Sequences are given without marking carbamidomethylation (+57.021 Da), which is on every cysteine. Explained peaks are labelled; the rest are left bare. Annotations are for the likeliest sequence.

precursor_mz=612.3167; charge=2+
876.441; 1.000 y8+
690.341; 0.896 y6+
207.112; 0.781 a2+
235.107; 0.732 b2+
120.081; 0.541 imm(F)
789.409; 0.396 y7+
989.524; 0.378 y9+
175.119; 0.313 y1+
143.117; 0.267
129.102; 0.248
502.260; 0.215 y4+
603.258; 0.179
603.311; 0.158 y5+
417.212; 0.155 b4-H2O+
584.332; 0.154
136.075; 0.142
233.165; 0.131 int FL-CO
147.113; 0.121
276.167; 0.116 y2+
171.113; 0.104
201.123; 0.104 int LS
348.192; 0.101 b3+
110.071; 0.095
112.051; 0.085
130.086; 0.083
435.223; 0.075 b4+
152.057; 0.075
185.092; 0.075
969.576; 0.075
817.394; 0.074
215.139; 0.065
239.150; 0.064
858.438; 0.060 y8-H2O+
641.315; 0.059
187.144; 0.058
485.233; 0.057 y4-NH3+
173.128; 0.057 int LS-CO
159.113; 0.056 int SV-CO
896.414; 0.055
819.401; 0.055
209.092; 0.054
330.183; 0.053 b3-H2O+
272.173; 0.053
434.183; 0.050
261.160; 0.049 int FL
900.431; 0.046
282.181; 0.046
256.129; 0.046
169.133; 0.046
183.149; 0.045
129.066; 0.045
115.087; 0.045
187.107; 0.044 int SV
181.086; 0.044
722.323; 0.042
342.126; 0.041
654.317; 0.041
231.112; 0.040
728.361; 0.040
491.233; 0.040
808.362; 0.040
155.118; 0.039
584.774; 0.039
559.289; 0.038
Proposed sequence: SFLSVSTPETR
Reliability: 99%
Chemical formula: C53H86N14O19
Theoretical neutral mass: 1222.6194 Da
Mass error: -0.4 ppm
Matched intensity: 68%
Bonds covered: 8 of 10
Observed mass: 1222.619 Da
Order not fixed by the main ion series: S1-F2, P8-E9

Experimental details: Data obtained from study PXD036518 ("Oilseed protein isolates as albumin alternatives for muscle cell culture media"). Experimental condition: organism: Brassica napus; material: rapeseed protein isolate; extract: alkaline extraction, acid precipitation, soluble at pH 7.2, ultrafiltration 3 kDa. Proteins were subjected to digestion with trypsin. Recorded with HCD fragmentation (instrument: Orbitrap Exploris 480).